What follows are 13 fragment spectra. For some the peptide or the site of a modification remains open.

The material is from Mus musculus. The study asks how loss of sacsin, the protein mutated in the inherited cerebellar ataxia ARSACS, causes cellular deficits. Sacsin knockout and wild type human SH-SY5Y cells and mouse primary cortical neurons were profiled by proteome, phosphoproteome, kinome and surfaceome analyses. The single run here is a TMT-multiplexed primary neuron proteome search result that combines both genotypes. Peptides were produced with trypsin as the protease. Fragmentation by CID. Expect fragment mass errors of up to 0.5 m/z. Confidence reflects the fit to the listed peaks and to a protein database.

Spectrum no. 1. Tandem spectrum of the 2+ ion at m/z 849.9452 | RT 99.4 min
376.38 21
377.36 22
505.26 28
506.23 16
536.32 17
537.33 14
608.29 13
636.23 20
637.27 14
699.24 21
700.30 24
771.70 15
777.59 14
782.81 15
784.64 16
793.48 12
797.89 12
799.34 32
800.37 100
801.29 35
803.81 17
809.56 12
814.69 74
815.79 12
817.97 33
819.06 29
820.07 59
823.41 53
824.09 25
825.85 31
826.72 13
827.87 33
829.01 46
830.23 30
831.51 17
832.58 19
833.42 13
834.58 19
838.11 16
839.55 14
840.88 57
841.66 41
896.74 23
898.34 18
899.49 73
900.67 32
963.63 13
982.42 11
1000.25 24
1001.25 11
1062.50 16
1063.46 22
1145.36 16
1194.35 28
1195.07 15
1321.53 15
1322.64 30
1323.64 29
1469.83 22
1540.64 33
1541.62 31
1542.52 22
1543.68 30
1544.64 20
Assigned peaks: [(376.38, "y(1) +K[TMT6plex]"), (536.32, "y(2) +C[Carbamidomethyl]"), (699.24, "y(3) +Y"), (800.37, "y(4) +T"), (899.49, "y(5) +V"), (1062.50, "y(6) +Y"), (1321.53, "y(8) +QM"), (505.26, "b(2) +[TMT6plex]-FQ"), (636.23, "b(3) +M"), (799.34, "b(4) +Y"), (898.34, "b(5) +V"), (1322.64, "b(8) +TYC[Carbamidomethyl]"), (982.42, "b(6)-NH3"), (608.29, "a(3)"), (840.88, "parent-H2O^2+"), (801.29, "y(4) 13C"), (900.67, "y(5) 13C"), (1323.64, "b(8) 13C")]
Best candidate: [TMT6plex]-FQMYVTYC[Carbamidomethyl]K[TMT6plex] selected as M+1
Assignment confidence: confident, 99%

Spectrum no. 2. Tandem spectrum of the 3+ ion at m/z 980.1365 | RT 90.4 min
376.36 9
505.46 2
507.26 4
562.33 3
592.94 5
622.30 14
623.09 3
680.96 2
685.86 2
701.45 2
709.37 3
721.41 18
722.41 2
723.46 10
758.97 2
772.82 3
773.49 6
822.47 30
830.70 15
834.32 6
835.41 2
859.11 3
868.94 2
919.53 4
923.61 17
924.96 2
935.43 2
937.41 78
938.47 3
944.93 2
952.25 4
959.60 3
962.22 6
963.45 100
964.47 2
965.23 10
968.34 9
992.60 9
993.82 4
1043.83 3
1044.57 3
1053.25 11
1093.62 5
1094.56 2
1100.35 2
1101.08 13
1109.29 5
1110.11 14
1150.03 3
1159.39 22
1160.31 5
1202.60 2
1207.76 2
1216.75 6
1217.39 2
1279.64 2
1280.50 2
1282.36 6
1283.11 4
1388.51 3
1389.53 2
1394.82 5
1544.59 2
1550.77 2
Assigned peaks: [(376.36, "y(1) +K[TMT6plex]"), (507.26, "y(2) +M"), (622.30, "y(3) +D"), (721.41, "y(4) +V"), (935.43, "y(6) +TL"), (992.60, "y(7) +G"), (1093.62, "y(8) +T"), (1279.64, "y(10) +GE"), (1394.82, "y(11) +N[Deamidated]"), (1550.77, "y(13) +GV"), (868.94, "y(14)^2+ +W"), (919.53, "y(15)^2+ +T"), (1202.60, "b(8)"), (1388.51, "b(9) +W"), (723.46, "b(10)^2+ +G"), (1544.59, "b(11) +V"), (772.82, "b(11)^2+"), (830.70, "b(12)^2+ +N[Deamidated]"), (859.11, "b(13)^2+ +G"), (923.61, "b(14)^2+ +E"), (1053.25, "b(17)^2+ +TGT"), (1159.39, "b(19)^2+ +LV"), (1216.75, "b(20)^2+ +D"), (1282.36, "b(21)^2+ +M"), (722.41, "y(4) 13C"), (1094.56, "y(8) 13C"), (1280.50, "y(10) 13C"), (1389.53, "b(9) 13C")]
Best candidate: [TMT6plex]-HTQESC[Carbamidomethyl]ETWGVN[Deamidated]GETGTLVDMK[TMT6plex]
Assignment confidence: confident, 98%

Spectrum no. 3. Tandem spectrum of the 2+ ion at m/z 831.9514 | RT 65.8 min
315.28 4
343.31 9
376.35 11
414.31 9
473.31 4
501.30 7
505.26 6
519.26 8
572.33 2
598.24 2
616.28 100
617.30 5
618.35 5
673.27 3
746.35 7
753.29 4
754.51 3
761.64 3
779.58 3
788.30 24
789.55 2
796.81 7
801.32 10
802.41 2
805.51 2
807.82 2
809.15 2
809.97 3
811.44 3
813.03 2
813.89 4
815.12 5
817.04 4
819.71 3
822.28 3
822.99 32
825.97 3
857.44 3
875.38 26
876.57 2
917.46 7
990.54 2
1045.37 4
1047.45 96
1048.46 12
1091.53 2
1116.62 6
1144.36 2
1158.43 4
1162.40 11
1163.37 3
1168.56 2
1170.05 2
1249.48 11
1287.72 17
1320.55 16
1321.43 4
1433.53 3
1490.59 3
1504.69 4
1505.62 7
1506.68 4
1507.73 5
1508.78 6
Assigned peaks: [(376.35, "y(1) +K[TMT6plex]"), (505.26, "y(2) +E"), (618.35, "y(3) +L"), (746.35, "y(4) +Q"), (875.38, "y(5) +E"), (990.54, "y(6) +D"), (1047.45, "y(7) +G"), (1162.40, "y(8) +N[Deamidated]"), (1249.48, "y(9) +S"), (1320.55, "y(10) +A"), (343.31, "b(1) +[TMT6plex]-I"), (414.31, "b(2) +A"), (501.30, "b(3) +S"), (616.28, "b(4) +N[Deamidated]"), (673.27, "b(5) +G"), (788.30, "b(6) +D"), (917.46, "b(7) +E"), (1045.37, "b(8) +Q"), (1158.43, "b(9) +L"), (1287.72, "b(10) +E"), (857.44, "y(5)-H2O"), (1144.36, "y(8)-H2O"), (598.24, "b(4)-H2O"), (315.28, "a(1)"), (473.31, "a(3)"), (822.99, "parent-H2O^2+"), (617.30, "b(4) 13C"), (876.57, "y(5) 13C"), (1048.46, "y(7) 13C"), (1163.37, "y(8) 13C"), (1321.43, "y(10) 13C")]
Best candidate: [TMT6plex]-IASN[Deamidated]GDEQLEK[TMT6plex]
Assignment confidence: confident, 99%

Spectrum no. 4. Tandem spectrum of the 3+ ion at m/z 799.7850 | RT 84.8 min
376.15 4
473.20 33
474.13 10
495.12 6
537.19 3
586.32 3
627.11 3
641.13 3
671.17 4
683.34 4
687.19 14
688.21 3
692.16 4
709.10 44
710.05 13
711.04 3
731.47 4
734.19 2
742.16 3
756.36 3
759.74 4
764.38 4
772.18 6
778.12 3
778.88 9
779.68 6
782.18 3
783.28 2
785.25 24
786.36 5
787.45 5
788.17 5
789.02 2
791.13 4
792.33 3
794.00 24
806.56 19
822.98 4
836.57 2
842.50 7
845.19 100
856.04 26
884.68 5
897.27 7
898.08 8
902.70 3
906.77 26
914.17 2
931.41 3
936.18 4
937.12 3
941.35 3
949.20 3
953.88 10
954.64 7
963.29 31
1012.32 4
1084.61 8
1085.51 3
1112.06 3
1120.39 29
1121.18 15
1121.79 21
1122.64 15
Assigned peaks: none made
Best candidate: no peptide assigned

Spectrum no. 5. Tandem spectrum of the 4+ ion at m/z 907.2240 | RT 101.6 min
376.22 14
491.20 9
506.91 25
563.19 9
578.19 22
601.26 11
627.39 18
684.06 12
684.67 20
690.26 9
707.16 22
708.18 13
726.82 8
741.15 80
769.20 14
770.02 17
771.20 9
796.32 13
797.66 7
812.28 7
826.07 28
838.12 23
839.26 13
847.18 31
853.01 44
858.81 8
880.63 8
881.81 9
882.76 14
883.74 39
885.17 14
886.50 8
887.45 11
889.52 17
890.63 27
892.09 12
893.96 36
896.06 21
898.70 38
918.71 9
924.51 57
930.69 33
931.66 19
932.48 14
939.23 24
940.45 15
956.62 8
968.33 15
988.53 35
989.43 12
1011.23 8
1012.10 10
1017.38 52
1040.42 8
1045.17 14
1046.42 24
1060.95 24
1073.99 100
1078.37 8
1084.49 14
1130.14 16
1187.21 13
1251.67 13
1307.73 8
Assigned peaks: none made
Best candidate: no reliable match

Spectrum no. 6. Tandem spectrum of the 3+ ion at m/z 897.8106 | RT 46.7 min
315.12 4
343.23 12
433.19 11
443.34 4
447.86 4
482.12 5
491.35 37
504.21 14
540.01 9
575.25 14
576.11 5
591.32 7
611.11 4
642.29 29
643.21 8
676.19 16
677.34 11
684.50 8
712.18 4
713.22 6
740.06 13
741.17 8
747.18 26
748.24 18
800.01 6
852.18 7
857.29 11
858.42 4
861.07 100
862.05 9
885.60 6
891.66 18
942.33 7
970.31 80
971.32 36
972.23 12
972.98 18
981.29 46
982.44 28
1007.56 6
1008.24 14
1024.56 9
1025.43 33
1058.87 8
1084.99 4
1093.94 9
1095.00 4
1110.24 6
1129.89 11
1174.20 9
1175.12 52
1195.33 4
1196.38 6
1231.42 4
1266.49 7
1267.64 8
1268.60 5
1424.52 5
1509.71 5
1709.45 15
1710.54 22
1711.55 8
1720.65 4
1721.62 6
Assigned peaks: [(433.19, "y(2) +GK[TMT6plex]"), (504.21, "y(3) +A"), (575.25, "y(4) +A"), (676.19, "y(5) +T"), (747.18, "y(6) +A"), (491.35, "y(8)^2+ +PH"), (591.32, "y(10)^2+ +AE"), (684.50, "y(12)^2+ +GE"), (1424.52, "y(13) +G"), (713.22, "y(13)^2+"), (1720.65, "y(16) +PQA"), (861.07, "y(16)^2+"), (1025.43, "y(20)^2+"), (1174.20, "y(23)^2+ +PSD"), (343.23, "b(1) +[TMT6plex]-L"), (642.29, "b(4) +PSD"), (857.29, "b(7) +SAG"), (970.31, "b(8) +I"), (1195.33, "b(10) +PQ"), (1266.49, "b(11) +A"), (1509.71, "b(14) +GGE"), (1008.24, "b(19)^2+"), (1093.94, "b(21)^2+ +TA"), (1129.89, "b(22)^2+ +A"), (1084.99, "b(21)-H2O^2+"), (315.12, "a(1)"), (942.33, "a(8)"), (981.29, "y(8) or y(19)^2+"), (891.66, "parent-H2O^3+"), (576.11, "y(4) 13C"), (643.21, "b(4) 13C"), (858.42, "b(7) 13C"), (971.32, "b(8) 13C")]
Best candidate: [TMT6plex]-LPSDSAGIPQAGGEAEPHATAAGK[TMT6plex] selected as M+1
Assignment confidence: probable, 95%

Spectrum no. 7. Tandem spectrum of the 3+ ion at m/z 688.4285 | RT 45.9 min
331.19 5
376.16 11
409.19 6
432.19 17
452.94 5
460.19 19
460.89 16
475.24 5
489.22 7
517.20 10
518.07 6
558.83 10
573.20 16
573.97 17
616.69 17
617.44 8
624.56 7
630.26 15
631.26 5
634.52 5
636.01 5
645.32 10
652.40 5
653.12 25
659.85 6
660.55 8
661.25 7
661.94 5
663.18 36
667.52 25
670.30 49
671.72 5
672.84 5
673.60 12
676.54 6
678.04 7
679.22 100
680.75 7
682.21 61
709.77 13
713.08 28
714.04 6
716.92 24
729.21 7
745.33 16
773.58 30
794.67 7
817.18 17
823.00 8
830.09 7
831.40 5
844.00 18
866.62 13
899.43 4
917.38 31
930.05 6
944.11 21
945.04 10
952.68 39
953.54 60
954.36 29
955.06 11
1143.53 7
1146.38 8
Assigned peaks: [(376.16, "y(1) +K[TMT6plex]"), (573.20, "y(6)^2+"), (616.69, "y(7)^2+ +S"), (667.52, "y(8)^2+ +T"), (716.92, "y(9)^2+ +V"), (773.58, "y(10)^2+ +I"), (823.00, "y(11)^2+ +V"), (866.62, "y(12)^2+ +S"), (331.19, "b(1) +[TMT6plex]-T"), (517.20, "b(3) +SV"), (630.26, "b(4) +I"), (917.38, "b(7) +VTS"), (1143.53, "b(9) +PE"), (844.00, "b(12)^2+ +SVK[TMT6plex]"), (489.22, "a(3)"), (682.21, "parent-H2O^3+"), (631.26, "b(4) 13C")]
Best candidate: [TMT6plex]-TSVIVTSPESVK[TMT6plex]K[TMT6plex] selected as M+1
Assignment confidence: confident, 99%

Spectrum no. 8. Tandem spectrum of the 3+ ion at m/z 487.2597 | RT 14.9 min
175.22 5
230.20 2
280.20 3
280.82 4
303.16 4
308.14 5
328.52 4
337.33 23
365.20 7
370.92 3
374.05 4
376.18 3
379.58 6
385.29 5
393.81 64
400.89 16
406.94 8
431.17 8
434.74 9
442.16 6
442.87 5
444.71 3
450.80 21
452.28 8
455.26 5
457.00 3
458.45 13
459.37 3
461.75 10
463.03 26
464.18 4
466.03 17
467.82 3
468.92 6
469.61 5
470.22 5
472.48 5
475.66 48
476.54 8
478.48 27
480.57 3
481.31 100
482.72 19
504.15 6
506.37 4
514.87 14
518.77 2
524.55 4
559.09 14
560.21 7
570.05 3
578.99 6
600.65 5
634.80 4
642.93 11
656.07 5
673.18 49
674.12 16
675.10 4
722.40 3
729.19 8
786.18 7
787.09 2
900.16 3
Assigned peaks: [(303.16, "y(2) +QR"), (337.33, "y(5)^2+ +NQQ"), (642.93, "b(9)^2+"), (393.81, "y(6)^2+ or b(5)^2+"), (431.17, "y(3) or b(2)"), (450.80, "y(7)^2+ or b(6)^2+"), (514.87, "b(7)^2+ or y(8)^2+"), (559.09, "y(4) or b(3)"), (673.18, "y(5) or b(4)")]
Best candidate: [TMT6plex]-NSQNLNQQQR selected as M+1
Assignment confidence: likely, 70%
Other contenders: [TMT6plex]-DVDNLPC[Carbamidomethyl]LQR selected as M+1 (unlikely, 25%)

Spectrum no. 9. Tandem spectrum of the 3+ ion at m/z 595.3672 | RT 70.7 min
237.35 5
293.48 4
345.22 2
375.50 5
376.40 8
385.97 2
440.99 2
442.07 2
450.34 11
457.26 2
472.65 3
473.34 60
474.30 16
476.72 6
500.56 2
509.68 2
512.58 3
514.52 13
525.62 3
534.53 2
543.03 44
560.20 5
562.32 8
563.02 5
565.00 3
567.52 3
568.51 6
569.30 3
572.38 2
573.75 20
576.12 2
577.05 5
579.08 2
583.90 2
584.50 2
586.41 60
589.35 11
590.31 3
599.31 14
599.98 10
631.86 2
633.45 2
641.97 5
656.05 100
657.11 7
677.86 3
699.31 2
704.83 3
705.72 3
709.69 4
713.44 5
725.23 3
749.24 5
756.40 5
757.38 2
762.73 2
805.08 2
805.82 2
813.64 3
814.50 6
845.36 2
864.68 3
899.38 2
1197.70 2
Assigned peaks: [(376.40, "y(1) +K[TMT6plex]"), (473.34, "y(2) +P"), (756.40, "y(5) +GIL"), (899.38, "b(6)"), (450.34, "b(6)^2+"), (514.52, "b(7)^2+ +Q"), (543.03, "b(8)^2+ +G"), (656.05, "b(10)^2+ +IL"), (586.41, "y(3) or b(3)"), (599.31, "b(9)^2+ or y(9)^2+"), (589.35, "parent-H2O^3+"), (474.30, "y(2) 13C"), (757.38, "y(5) 13C")]
Best candidate: [TMT6plex]-RAEALEQGILPK[TMT6plex] selected as M+1
Assignment confidence: confident, 99%

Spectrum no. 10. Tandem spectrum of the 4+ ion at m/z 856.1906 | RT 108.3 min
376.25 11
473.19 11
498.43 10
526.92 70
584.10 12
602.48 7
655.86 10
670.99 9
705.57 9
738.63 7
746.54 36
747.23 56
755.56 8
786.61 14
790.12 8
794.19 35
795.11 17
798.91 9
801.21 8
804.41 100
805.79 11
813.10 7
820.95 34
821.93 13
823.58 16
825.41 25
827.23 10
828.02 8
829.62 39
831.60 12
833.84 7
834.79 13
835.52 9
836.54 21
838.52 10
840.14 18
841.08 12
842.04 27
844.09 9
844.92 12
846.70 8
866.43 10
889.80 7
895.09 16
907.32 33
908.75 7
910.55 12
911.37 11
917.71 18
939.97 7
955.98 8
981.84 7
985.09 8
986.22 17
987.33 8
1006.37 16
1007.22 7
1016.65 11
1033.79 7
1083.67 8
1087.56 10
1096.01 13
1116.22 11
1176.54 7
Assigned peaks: [(376.25, "y(1) +K[TMT6plex]"), (473.19, "y(2) +P"), (526.92, "y(7)^2+"), (747.23, "y(11)^2+"), (804.41, "y(12)^2+ +D"), (917.71, "y(14)^2+ +LL"), (981.84, "y(15)^2+ +E"), (907.32, "b(14)^2+"), (602.48, "y(3)-H2O"), (842.04, "b(13)-H2O^2+")]
Best candidate: [TMT6plex]-IGQMNNVELDDELLDPEVDPPHTFPK[TMT6plex] selected as M+1
Assignment confidence: likely, 70%
Other contenders: anything else (unlikely, 30%)

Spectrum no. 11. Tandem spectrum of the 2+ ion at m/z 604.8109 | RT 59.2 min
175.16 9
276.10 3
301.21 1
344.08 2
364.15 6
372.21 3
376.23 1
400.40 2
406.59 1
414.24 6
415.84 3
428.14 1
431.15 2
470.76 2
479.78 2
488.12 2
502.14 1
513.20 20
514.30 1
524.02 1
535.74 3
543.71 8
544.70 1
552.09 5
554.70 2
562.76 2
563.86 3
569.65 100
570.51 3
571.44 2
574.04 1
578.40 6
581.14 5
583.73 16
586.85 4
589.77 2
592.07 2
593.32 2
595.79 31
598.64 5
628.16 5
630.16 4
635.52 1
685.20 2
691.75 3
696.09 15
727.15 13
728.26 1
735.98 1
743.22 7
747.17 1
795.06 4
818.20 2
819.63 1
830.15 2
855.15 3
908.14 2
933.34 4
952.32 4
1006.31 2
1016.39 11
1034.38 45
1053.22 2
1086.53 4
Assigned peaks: [(175.16, "y(1) +R"), (276.10, "y(2) +T"), (581.14, "y(5) +GPC[Trioxidation]"), (696.09, "y(6) +D"), (414.24, "b(2) +[TMT6plex]-AL"), (513.20, "b(3) +V"), (628.16, "b(4) +D"), (933.34, "b(7) +GPC[Trioxidation]"), (1034.38, "b(8) +T"), (1016.39, "b(8)-H2O"), (1006.31, "a(8)"), (595.79, "parent-H2O^2+"), (514.30, "b(3) 13C")]
Best candidate: [TMT6plex]-ALVDGPC[Trioxidation]TR
Assignment confidence: likely, 80%
Other contenders: anything else (unlikely, 20%)

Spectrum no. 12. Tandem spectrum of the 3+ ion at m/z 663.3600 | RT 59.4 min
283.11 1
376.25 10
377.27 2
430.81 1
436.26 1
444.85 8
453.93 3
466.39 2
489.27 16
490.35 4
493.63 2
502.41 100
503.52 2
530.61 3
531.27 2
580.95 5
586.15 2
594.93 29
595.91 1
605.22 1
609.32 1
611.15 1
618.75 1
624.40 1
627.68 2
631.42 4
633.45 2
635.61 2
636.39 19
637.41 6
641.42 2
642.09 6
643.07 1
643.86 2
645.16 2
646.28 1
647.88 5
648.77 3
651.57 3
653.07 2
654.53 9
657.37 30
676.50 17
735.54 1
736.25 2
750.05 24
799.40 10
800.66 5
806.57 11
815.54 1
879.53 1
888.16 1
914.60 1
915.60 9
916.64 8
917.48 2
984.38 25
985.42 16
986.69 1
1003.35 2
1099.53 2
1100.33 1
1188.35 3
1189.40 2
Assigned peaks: [(376.25, "y(1) +K[TMT6plex]"), (489.27, "y(2) +L"), (636.39, "y(3) +F"), (799.40, "y(4) +Y"), (984.38, "y(6) +GQ"), (1099.53, "y(7) +D"), (444.85, "b(6)^2+"), (502.41, "b(7)^2+ +D"), (530.61, "b(8)^2+ +G"), (594.93, "b(9)^2+ +Q"), (676.50, "b(10)^2+ +Y"), (750.05, "b(11)^2+ +F"), (806.57, "b(12)^2+ +L"), (657.37, "parent-H2O^3+"), (377.27, "y(1) 13C"), (490.35, "y(2) 13C"), (637.41, "y(3) 13C"), (1100.33, "y(7) 13C")]
Best candidate: [TMT6plex]-RTNTGEDGQYFLK[TMT6plex] selected as M+1
Assignment confidence: confident, 99%

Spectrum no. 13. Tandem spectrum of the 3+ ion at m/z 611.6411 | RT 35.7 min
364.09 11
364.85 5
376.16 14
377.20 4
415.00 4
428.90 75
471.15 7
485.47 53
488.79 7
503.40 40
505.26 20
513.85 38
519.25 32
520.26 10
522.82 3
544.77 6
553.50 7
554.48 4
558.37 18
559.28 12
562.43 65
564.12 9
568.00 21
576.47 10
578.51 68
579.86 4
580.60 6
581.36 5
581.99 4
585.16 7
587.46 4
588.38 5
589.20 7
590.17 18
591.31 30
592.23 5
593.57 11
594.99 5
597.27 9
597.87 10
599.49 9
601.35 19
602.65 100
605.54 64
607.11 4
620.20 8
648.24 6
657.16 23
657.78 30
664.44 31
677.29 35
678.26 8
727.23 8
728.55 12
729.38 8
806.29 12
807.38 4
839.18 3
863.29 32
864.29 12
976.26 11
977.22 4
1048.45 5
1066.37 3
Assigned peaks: [(376.16, "y(1) +K[TMT6plex]"), (505.26, "y(2) +E"), (620.20, "y(3) +D"), (677.29, "y(4) +G"), (806.29, "y(5) +E"), (863.29, "y(6) +G"), (488.79, "y(7)^2+ +L"), (657.78, "y(10)^2+ +AHE"), (519.25, "b(3) +[TMT6plex]-SSD"), (590.17, "b(4) +A"), (727.23, "b(5) +H"), (364.09, "b(5)^2+"), (428.90, "b(6)^2+ +E"), (485.47, "b(7)^2+ +L"), (513.85, "b(8)^2+ +G"), (578.51, "b(9)^2+ +E"), (664.44, "b(11)^2+ +GD"), (728.55, "b(12)^2+ +E"), (648.24, "y(10)-H2O^2+"), (597.87, "b(10)-H2O^2+"), (605.54, "parent-H2O^3+"), (377.20, "y(1) 13C"), (520.26, "b(3) 13C"), (678.26, "y(4) 13C"), (807.38, "y(5) 13C"), (864.29, "y(6) 13C")]
Best candidate: [TMT6plex]-SSDAHELGEGDEK[TMT6plex] selected as M+1
Assignment confidence: confident, 99%